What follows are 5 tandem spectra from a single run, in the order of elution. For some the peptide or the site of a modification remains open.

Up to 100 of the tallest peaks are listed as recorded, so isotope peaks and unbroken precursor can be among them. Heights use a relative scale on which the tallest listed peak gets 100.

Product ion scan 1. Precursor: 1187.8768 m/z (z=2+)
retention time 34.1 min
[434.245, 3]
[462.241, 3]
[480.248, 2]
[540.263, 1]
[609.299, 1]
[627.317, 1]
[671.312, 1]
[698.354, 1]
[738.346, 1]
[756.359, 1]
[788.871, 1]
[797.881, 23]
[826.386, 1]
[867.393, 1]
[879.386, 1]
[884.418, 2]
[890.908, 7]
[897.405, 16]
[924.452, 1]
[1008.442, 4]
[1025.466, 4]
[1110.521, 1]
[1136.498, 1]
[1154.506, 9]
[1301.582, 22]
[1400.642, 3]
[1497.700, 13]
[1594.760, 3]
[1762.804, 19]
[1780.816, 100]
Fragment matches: nothing assigned
Top candidate: no confident match

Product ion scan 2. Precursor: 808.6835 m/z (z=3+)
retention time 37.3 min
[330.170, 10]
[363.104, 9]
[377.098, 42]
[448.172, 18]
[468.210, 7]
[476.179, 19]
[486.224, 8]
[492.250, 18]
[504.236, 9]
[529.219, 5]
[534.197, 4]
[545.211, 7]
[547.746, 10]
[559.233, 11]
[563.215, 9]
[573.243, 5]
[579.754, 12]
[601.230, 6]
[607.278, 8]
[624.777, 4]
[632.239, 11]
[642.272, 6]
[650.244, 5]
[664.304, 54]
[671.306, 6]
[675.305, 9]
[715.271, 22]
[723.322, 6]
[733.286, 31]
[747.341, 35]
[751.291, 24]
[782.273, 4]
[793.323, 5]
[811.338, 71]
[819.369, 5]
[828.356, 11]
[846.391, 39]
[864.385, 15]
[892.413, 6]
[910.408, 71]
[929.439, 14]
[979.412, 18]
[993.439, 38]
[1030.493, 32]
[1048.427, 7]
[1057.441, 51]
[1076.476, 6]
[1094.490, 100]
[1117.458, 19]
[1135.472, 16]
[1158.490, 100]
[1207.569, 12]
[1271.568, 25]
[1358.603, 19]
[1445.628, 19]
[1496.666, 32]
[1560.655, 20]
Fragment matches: 330.17 = TID internal, 363.10 = b3, 492.25 = y4, 529.22 = y9++, 547.75 = y10-CH4SO++, 579.75 = y10++, 607.28 = y5, 632.24 = b6-H2O, 650.24 = b6, 664.30 = y6, 671.31 = y12-NH3++, 723.32 = y13++, 733.29 = b7-H2O, 747.34 = y7-CH4SO, 751.29 = b7, 793.32 = y7-H2O, 811.34 = y7, 828.36 = y15-H2O++, 864.39 = b8, 910.41 = y8, 929.44 = y17-H2O++, 979.41 = b9, 993.44 = y9-CH4SO, 1048.43 = b10-H2O, 1057.44 = y9, 1094.49 = y10-CH4SO, 1135.47 = b11-H2O, 1158.49 = y10, 1207.57 = y11-CH4SO, 1271.57 = y11, 1358.60 = y12, 1445.63 = y13, 1496.67 = y14-CH4SO, 1560.66 = y14
Top candidate: C[+57.0215]SDVSTTIDSSLTM[+15.9949]VM[+15.9949]GDDMVK (very high, 98%)
Formula: C95H162N24O41S4
Calculated monoisotopic mass: 2423.0212 Da
Order not shown by the fragments: C1-D3, V4-T6, D19-K22

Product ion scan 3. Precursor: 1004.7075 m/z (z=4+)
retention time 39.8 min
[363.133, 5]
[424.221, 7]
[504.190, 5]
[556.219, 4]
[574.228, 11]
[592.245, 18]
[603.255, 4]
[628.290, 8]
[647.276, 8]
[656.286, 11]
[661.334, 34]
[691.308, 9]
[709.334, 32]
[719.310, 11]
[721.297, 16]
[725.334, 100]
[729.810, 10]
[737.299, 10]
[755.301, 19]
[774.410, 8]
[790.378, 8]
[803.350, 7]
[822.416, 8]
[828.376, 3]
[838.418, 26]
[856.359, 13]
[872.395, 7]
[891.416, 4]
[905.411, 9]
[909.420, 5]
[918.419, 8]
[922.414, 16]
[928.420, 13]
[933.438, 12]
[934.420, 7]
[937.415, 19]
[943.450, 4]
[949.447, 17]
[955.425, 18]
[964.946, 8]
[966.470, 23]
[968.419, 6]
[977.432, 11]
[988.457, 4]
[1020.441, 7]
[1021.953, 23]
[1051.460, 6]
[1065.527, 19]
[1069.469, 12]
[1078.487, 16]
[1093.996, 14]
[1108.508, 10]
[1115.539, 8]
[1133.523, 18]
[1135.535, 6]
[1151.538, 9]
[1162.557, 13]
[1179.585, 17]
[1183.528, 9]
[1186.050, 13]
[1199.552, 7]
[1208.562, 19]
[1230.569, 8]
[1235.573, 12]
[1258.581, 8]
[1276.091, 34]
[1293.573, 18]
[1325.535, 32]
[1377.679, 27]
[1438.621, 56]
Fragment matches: nothing assigned
Top candidate: no confident match

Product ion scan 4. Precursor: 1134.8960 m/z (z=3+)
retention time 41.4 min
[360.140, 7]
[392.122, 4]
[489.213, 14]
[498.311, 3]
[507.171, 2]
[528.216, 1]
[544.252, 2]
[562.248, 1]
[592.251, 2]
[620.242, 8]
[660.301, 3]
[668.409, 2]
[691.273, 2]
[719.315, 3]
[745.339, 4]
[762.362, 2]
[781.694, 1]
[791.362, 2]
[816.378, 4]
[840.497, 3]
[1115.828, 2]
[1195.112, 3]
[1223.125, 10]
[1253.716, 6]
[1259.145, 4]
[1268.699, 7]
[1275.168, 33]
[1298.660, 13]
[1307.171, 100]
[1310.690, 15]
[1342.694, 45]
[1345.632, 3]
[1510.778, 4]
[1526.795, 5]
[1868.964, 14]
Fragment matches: 498.31 = y4, 592.25 = a5, 620.24 = b5, 668.41 = y6, 719.32 = b6, 840.50 = y8, 1223.13 = y24++, 1268.70 = y12, 1275.17 = y26-CH4SO++, 1298.66 = y26-NH3++, 1307.17 = y26++, 1310.69 = y27-CH4SO++, 1342.69 = y27++, 1526.80 = y15, 1868.96 = y19
Top candidate: DIMEMVAPAGPMYQAGTLSGNPLAM[+15.9949]TAGIHTLK (high, 90%)
Formula: C147H240N38O46S4
Calculated monoisotopic mass: 3401.6492 Da
Order not shown by the fragments: D1-M5, P8-A9, G10-Q14, A15-L18, S19-N21, P22-M25, T26-A27, G28-I29, H30-K33

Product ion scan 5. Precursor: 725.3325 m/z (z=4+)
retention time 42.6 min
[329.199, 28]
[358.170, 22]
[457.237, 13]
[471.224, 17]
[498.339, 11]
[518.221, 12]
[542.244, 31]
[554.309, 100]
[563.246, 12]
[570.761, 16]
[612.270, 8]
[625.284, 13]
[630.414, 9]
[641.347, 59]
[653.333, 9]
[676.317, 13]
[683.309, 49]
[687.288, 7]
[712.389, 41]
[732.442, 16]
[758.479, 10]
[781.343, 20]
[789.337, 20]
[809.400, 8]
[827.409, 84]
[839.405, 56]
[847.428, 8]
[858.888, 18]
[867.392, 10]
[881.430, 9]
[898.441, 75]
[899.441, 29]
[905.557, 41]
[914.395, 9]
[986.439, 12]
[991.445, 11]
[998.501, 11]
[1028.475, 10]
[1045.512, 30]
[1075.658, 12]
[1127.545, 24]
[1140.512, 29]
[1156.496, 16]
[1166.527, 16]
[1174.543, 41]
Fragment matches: nothing assigned
Top candidate: unknown

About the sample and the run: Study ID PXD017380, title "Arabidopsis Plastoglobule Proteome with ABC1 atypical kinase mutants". Sample organism: Arabidopsis thaliana. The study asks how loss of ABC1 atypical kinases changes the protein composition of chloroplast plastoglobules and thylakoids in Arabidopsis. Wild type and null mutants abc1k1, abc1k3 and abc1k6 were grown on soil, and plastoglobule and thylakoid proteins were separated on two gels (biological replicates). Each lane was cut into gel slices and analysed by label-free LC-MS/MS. Proteins were subjected to digestion with trypsin. The instrument in this experiment was Q Exactive.